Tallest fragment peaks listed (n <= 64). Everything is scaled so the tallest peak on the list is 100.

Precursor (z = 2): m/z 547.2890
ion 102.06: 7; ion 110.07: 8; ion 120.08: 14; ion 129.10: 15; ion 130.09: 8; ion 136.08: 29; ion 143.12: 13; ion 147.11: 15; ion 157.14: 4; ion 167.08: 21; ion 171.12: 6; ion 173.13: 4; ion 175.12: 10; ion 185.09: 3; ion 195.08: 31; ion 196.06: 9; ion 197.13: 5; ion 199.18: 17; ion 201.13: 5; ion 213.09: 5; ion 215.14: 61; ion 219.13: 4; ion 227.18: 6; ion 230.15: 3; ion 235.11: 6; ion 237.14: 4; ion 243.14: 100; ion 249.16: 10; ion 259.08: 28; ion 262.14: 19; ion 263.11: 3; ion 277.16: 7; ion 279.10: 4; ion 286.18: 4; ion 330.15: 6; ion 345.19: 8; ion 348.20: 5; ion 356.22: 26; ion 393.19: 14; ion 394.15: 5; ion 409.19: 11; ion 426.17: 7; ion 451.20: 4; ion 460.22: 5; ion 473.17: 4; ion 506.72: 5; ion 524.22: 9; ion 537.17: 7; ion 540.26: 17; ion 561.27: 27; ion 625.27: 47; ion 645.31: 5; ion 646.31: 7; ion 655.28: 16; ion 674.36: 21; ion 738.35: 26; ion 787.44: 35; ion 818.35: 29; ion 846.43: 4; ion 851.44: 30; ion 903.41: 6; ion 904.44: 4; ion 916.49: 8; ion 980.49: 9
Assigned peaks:
mz,ion
175.12,y1 +R
409.19,y3 +SM[+15.9949]
524.22,y4 +D
625.27,y5 +T
738.35,y6 +I
851.44,y7 +L
980.49,y8 +E
243.14,b2 +IE
356.22,b3 +L
345.19,y3-CH4SO
460.22,y4-CH4SO
561.27,y5-CH4SO
674.36,y6-CH4SO
787.44,y7-CH4SO
916.49,y8-CH4SO
215.14,a2
102.06,imm. E
Proposed sequence: IELITDSM[+15.9949]R
Conf.: 0.99
Other contenders: none in contention
Modified residues: oxidation on M8 | Mass error: +13.6 ppm | Matched intensity: 49% | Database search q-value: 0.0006 | Neutral mass: 1092.563 Da

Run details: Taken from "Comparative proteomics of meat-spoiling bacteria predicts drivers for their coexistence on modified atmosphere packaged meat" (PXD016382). Conditions of this sample: material: bacterial cells; medium: meat simulation medium; time: exponential growth phase. Proteins were subjected to digestion with trypsin. Fragmentation was carried out by HCD, with Q Exactive HF-X as the instrument.